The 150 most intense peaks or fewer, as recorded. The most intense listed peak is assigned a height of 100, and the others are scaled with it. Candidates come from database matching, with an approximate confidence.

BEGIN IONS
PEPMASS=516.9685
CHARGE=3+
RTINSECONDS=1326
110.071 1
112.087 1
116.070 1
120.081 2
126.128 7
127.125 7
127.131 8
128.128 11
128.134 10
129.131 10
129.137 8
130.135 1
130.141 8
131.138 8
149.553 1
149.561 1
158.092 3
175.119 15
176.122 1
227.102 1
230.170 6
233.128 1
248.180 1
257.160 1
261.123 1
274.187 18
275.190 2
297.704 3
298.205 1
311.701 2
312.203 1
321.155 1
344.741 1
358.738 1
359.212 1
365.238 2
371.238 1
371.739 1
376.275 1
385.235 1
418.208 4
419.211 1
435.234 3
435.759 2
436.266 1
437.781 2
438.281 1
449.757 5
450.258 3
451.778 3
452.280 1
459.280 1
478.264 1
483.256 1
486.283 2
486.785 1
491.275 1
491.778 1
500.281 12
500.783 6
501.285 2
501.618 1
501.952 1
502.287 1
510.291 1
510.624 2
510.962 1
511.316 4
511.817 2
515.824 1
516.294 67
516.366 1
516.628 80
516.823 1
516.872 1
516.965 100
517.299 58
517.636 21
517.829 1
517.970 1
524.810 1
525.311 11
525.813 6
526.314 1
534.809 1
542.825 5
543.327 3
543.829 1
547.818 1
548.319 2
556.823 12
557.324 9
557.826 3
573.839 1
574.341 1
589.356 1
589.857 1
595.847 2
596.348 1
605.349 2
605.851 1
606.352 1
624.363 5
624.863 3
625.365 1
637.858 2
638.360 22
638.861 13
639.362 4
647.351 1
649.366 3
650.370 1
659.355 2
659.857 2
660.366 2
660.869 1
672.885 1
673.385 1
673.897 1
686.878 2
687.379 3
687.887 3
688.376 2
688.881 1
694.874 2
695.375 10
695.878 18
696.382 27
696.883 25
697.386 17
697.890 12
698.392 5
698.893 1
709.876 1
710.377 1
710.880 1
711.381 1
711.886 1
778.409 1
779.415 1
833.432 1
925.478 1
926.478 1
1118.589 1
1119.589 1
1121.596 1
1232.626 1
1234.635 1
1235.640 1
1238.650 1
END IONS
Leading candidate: [TMT6plex]-EK[TMT6plex]WFPEVR
Confidence: firm
Lower-ranked matches: nothing close
PTMs: a TMT 6/10/11-plex tag on the N-terminus and a TMT 6/10/11-plex tag on K2 | Formula: C68[13C]8H115N15[15N]2O17 | Calculated monoisotopic mass: 1547.8866 Da | Cleavages seen: 7 of 7 | Protein: Cell division control protein 42-like protein (CTHT_0069960, G0SHG7) | Observed mass: 1547.884 Da | Residues the ladder does not order: none
Interpreted peaks: 112.087 [R-NH3 immonium] | 120.081 [F immonium] | 126.128 [reporter ion] | 127.125 [reporter ion] | 127.131 [reporter ion] | 128.128 [reporter ion] | 128.134 [reporter ion] | 129.131 [reporter ion] | 129.137 [reporter ion] | 130.135 [reporter ion] | 130.141 [reporter ion] | 131.138 [reporter ion] | 158.092 [y1-NH3] | 175.119 [y1] | 176.122 [y1 M+1] | 230.170 [tag ion] | 257.160 [y2-NH3] | 274.187 [y2] | 275.190 [y2 M+1] | 358.738 [b2^2] | 359.212 [b1] | 451.778 [b3^2] | 452.280 [b3^2 M+1] | 483.256 [y4-NH3] | 500.281 [y4] | 501.285 [y4 M+1] | 502.287 [y4 M+2] | 516.965 [p^3] | 517.299 [p^3 M+1] | 517.636 [p^3 M+2] | 517.970 [p^3 M+3] | 525.311 [b4^2] | 525.813 [b4^2 M+1] | 526.314 [b4^2 M+2] | 573.839 [b5^2] | 574.341 [b5^2 M+1] | 595.847 [y7^2] | 596.348 [y7^2 M+1] | 638.360 [b6^2] | 638.861 [b6^2 M+1] | 639.362 [b6^2 M+2] | 647.351 [y5] | 833.432 [y6]

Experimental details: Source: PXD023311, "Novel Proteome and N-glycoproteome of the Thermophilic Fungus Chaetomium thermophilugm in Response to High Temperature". Sample: Thermochaetoides thermophila. Recorded for this sample: strain: CGMCC 3.17990; material: mycelium; medium: CCM medium; time: 3 days growth; temperature: 30, 50 and 55 °C mixed in one TMT set; fraction: 12. Peptides were generated by digestion with trypsin. Acquisition details: instrument Q Exactive Plus, fragmentation HCD.